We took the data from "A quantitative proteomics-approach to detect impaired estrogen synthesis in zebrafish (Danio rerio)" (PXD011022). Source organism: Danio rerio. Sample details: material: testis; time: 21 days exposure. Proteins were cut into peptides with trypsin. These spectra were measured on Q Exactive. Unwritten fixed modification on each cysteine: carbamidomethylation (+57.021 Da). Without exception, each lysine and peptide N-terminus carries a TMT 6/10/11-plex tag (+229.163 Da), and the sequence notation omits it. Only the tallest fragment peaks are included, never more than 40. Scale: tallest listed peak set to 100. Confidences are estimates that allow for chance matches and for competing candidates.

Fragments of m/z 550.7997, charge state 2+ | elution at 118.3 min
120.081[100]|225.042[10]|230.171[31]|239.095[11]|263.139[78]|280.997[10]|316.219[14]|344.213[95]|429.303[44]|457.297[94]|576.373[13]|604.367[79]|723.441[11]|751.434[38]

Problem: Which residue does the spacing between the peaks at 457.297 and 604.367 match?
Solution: A gap of 147.070 fits phenylalanine (F), residue mass 147.068.

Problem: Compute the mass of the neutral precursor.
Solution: M = (m/z − 1.00728) × 2 = 1099.585 Da.

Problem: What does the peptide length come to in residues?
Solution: 7 residues long.

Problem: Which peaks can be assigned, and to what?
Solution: 263.139 y2, 344.213 b1, 457.297 b2, 604.367 b3, 751.434 b4, 316.219 a1, 429.303 a2, 576.373 a3, 723.441 a4, 120.081 imm F, 230.171 whole tag

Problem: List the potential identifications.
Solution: NIFFSPF
ID confidence: 98%

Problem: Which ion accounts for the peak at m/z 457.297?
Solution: m/z 457.297, ion b2, the first 2 residues (NI), charge 1+.

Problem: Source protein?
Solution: Thyroxine-binding globulin (zgc:174259, A0AB40EBQ7), residues 61 to 67; it is shared, with other genes numbering 5.

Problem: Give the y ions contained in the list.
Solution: y2.

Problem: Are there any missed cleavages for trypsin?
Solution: No.